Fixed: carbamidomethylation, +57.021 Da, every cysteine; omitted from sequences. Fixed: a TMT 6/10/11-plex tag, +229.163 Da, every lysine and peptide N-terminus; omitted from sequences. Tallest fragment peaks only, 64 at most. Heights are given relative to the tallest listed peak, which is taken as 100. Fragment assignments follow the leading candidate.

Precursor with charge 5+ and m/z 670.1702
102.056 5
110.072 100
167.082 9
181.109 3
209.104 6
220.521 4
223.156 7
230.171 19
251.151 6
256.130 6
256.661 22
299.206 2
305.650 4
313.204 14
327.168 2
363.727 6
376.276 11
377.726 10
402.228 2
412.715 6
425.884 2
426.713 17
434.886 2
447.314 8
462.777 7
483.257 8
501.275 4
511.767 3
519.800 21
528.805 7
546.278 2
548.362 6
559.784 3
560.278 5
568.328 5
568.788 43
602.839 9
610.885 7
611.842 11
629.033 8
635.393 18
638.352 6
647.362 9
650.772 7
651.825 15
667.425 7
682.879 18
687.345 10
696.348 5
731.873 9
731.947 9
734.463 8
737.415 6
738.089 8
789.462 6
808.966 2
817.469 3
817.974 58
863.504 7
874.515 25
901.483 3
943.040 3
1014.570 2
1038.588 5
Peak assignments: 110.072 = H immonium; 817.974 = y11^2; 568.788 = b8^2; 874.515 = y12^2; 256.661 = b3-H3PO4^2; 519.800 = b8-H3PO4^2; 230.171 = cleaved tag; 635.393 = y4; 682.879 = b12-H3PO4^2; 426.713 = b5^2; 651.825 = b10-H2O^2; 313.204 = b4-H3PO4^2; 611.842 = b10-H3PO4^2; 376.276 = y1; 377.726 = b5-H3PO4^2; 687.345 = b11-H2O^2; 731.947 = y9^2; 647.362 = b11-H3PO4^2; 731.873 = b12^2; 734.463 = y5; 447.314 = y2; 483.257 = b6^2; 629.033 = y13^3; 462.777 = b7-H3PO4^2; 610.885 = y7^2; 863.504 = y6; 223.156 = int(HL-CO); 667.425 = y8^2; 256.130 = int(PSA); 251.151 = int(HL); 209.104 = int(AH); 789.462 = y10^2; 548.362 = y3; 696.348 = b11^2; 1038.588 = b8-H3PO4; 568.328 = b9-H3PO4^2; 102.056 = E immonium; 560.278 = b8-NH3^2; 305.650 = b3^2; 511.767 = b7^2; 559.784 = b8-H2O^2; 181.109 = int(AH-CO); 943.040 = y13^2; 808.966 = y11-H2O^2; 327.168 = int(PSAA)
Sequence: RGS(+79.97)LELGNPSAAHLGDELKEVSTAK
Probability: 99%
PTMs: phosphorylation on S3; Elemental formula: C133[13C]12H244N36[15N]3O48P; Monoisotopic mass: 3345.7902 Da; Cleavages seen: 19 of 24; Taxon: Mus musculus; Neutral mass: 3345.815 Da

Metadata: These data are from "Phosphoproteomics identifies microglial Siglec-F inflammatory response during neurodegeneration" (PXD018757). This sample is of Mus musculus origin. Recorded for this sample: method: TMT labelled, phosphopeptide enrichment, LC-MS/MS. The proteins underwent trypsin digestion. Tandem mass spectra were obtained by HCD.